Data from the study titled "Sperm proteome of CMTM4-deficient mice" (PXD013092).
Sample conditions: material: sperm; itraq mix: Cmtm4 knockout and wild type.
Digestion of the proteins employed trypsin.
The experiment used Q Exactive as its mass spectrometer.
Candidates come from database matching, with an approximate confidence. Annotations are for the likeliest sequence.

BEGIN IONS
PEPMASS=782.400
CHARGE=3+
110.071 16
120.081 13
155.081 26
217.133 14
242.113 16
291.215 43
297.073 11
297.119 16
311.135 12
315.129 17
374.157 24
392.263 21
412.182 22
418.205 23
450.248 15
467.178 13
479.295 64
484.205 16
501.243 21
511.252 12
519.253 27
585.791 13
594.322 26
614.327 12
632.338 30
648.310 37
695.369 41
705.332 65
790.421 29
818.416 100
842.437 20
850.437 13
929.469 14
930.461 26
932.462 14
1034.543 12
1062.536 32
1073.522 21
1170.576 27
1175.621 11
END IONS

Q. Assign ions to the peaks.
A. y1 291.215 | y2 392.263 | y3 479.295 | y4 594.322 | y5 695.369 | y6 842.437 | y7 929.469 | y9 1073.522 | y10 1170.576 | y10++ 585.791 | b3 315.129 | b4 412.182 | b5 511.252 | b6 648.310 | b7 705.332 | b8 818.416 | b10 1062.536 | b11 1175.621 | b3-H2O 297.119 | a8 790.421 | a10 1034.543 | int. PG 155.081 | int. PGS 242.113 | imm. H 110.071 | imm. F 120.081

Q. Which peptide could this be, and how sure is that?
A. [Acetyl]-GTNPVHGLPFLPGSSFTDSTK[iTRAQ4plex]
Chance of being right: 0.99